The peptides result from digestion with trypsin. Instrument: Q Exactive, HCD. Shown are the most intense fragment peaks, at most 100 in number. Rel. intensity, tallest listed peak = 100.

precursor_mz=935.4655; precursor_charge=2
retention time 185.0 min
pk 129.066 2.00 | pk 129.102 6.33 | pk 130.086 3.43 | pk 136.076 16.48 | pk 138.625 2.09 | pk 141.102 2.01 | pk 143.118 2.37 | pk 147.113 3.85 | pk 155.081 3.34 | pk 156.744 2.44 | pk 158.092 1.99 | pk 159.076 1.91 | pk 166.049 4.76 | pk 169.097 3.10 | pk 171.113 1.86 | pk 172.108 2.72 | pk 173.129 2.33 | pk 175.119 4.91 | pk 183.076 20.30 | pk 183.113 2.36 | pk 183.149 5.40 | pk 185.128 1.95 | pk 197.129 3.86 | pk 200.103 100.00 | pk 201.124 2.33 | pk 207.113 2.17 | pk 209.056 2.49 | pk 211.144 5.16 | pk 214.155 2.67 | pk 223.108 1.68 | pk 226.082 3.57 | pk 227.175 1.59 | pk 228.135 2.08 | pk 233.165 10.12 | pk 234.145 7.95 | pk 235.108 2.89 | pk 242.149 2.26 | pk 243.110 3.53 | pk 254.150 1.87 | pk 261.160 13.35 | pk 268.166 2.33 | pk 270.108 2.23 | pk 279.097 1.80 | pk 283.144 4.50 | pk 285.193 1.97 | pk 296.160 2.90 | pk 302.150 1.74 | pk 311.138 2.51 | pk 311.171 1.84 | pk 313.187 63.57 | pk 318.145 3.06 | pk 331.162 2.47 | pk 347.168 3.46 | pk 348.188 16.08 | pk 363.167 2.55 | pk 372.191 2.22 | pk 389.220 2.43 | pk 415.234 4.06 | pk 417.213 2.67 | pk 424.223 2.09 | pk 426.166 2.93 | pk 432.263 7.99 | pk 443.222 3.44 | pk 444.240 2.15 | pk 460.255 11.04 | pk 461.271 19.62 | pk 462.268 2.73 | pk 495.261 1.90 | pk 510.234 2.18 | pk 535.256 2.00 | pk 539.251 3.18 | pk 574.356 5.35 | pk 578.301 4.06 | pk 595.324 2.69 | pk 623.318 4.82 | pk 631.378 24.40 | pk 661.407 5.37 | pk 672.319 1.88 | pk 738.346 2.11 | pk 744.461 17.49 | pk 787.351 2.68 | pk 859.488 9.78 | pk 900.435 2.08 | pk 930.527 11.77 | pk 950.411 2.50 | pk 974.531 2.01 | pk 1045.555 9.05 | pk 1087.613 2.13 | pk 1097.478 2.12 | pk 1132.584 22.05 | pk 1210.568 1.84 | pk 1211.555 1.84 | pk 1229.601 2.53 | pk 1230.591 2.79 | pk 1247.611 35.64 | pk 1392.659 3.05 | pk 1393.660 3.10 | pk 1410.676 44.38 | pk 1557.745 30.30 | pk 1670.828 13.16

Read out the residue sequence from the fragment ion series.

Since the precursor at m/z 935.4655 has charge 2+, its neutral mass is 1868.916 Da.

From a start of water plus a proton (19.018), the y ions read from the C-terminal end:
y1 147.113: +128.095 = K
y2 234.145: +87.032 = S
y3 348.188: +114.043 = N
y4 461.271: +113.083 = L/I
y5 574.356: +113.085 = L/I
y6 631.378: +57.022 = G
y7 744.461: +113.083 = L/I
y8 859.488: +115.027 = D
y9 930.527: +71.039 = A
y10 1045.555: +115.028 = D
y11 1132.584: +87.029 = S
y12 1247.611: +115.027 = D
y13 1410.676: +163.065 = Y
y14 1557.745: +147.069 = F
y15 1670.828: +113.083 = L/I
Remainder from the last y ion to MH+: 199.10 = perhaps A + Q (order unknown)

The b-ion series, read from the N-terminus, with a start of 1.007 (one proton):
b2 200.103: +199.096 = perhaps A + Q (order unknown)
b3 313.187: +113.084 = L/I
b4 460.255: +147.068 = F
b5 623.318: +163.063 = Y
b6 738.346: +115.028 = D

From these steps alone: (199.096 Da)LFYDSDADLGLLNSK. L is written for L/I.

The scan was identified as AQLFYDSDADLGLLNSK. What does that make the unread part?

- AQ: calculated 199.096, observed 199.096
Total: 1868.916 Da calculated, 1868.916 Da from the precursor.

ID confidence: high
Identified fragments: 147.113 y1, 234.145 y2, 348.188 y3, 461.271 y4, 574.356 y5, 631.378 y6, 744.461 y7, 859.488 y8, 930.527 y9, 1045.555 y10, 1132.584 y11, 1247.611 y12, 1410.676 y13, 1557.745 y14, 1670.828 y15, 200.103 b2, 313.187 b3, 460.255 b4, 623.318 b5, 738.346 b6, 129.102 y1-H2O, 130.086 y1-NH3, 331.162 y3-NH3, 1229.601 y12-H2O, 1230.591 y12-NH3, 1393.660 y13-NH3, 183.076 b2-NH3, 296.160 b3-NH3, 172.108 a2, 285.193 a3, 432.263 a4, 595.324 a5, 143.118 int LG-CO, 171.113 int LG, 214.155 int QL-CO, 227.175 int LL, 228.135 int LN, 233.165 int LF-CO, 242.149 int QL, 261.160 int LF, 279.097 int YD, 283.144 int FY-CO, 311.138 int FY, 389.220 int QLF, 424.223 int LFY, 426.166 int FYD, 539.251 int LFYD, 136.076 imm. Y